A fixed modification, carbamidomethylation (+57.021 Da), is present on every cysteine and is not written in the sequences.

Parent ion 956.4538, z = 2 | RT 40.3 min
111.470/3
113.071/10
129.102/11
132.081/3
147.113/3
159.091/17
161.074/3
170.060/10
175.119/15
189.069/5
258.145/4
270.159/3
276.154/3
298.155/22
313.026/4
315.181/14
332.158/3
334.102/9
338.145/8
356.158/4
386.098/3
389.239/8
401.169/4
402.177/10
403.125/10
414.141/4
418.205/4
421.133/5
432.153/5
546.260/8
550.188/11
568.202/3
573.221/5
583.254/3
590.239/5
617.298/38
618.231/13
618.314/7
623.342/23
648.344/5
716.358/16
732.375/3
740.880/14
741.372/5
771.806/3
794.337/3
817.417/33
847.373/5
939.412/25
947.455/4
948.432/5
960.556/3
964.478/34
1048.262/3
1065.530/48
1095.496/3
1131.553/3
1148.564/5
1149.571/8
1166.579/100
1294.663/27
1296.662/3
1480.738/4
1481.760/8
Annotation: 175.119 (y1 +R); 418.205 (y3 +NE); 546.260 (y4 +Q); 617.298 (y5 +A); 716.358 (y6 +V); 817.417 (y7 +T); 964.478 (y8 +F); 1065.530 (y9 +T); 1166.579 (y10 +T); 1294.663 (y11 +K); 1480.738 (y12 +W); 740.880 (y12++); 189.069 (b2 +GM); 432.153 (b5 +AGD); 618.231 (b6 +W); 847.373 (b8 +KT); 948.432 (b9 +T); 1095.496 (b10 +F); 1148.564 (y10-H2O); 1149.571 (y10-NH3); 732.375 (y12-NH3++); 414.141 (b5-H2O); 161.074 (a2); 590.239 (a6); 947.455 (precursor-H2O++); 315.181 (WK internal); 159.091 (Imm-W)
Call: GMAGDWKTTFTVAQNER
Est. probability: 0.99
Runners-up: none in contention
Elemental formula: C82H126N24O27S; Explained intensity: 64%; Cleavages seen: 12 of 16; Measured neutral mass: 1910.893 Da; Residues whose order the peaks leave open: G1-M2, A3-D5, N15-E16

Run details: The sample analysed here came from Homo sapiens. The proteins were cleaved with trypsin. MS/MS fragmentation: HCD.